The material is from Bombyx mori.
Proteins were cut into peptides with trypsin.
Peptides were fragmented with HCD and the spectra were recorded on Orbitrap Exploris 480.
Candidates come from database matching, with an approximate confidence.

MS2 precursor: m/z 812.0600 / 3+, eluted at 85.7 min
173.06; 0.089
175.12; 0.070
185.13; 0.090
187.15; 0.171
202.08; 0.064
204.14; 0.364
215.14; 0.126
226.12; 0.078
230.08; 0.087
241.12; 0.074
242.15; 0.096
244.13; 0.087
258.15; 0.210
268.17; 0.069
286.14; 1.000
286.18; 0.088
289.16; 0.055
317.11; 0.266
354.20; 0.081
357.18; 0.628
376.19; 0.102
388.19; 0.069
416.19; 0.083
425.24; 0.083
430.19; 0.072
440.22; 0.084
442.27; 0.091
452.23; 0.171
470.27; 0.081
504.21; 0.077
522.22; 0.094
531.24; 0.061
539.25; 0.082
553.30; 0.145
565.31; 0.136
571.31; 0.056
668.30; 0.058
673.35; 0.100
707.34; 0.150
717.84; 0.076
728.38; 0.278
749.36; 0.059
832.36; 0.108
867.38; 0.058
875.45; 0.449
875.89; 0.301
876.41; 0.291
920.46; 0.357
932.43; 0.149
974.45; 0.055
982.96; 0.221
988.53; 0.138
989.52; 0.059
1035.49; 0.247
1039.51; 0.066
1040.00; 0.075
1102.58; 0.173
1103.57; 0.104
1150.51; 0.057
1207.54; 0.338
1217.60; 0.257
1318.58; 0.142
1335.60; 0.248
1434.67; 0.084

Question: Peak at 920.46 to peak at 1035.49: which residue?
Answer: Measured gap 115.03 versus residue mass 115.03: a match to aspartate (D).

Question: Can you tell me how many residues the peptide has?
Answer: The peptide has 24 residues.

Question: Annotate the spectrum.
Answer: [(173.06, "b2"), (185.13, "internal LA"), (187.15, "internal LT-28"), (202.08, "internal SN"), (204.14, "y2"), (215.14, "internal LT"), (230.08, "internal ND"), (242.15, "internal GLA"), (258.15, "a3"), (268.17, "internal ALT-18"), (286.14, "b3"), (286.18, "internal ALT"), (317.11, "internal SND"), (357.18, "b4"), (376.19, "y4"), (442.27, "a5"), (470.27, "b5"), (504.21, "internal PAYGD"), (522.22, "y5-17"), (539.25, "y5"), (553.30, "b6-18"), (571.31, "b6"), (668.30, "y13^2"), (707.34, "y7"), (717.84, "y14^2"), (867.38, "y17-17^2"), (875.89, "y17^2"), (920.46, "y9"), (932.43, "y18^2"), (982.96, "y19^2"), (1035.49, "y10"), (1207.54, "y12"), (1318.58, "y13-17"), (1335.60, "y13"), (1434.67, "y14")]

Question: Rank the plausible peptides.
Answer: DGLALTLSNDVQGDDGRPAYGDGK
Match confidence: very strong
Further peaks fit a co-eluting peptide: YDKDNLFYIYNR, charge 2, m/z 812.40; its peaks: y1 175.12, y2 289.16, y3 452.23, y4 565.31, y5 728.38, b6 749.36, y6 875.45, y7 988.53, y8 1102.58, y9 1217.60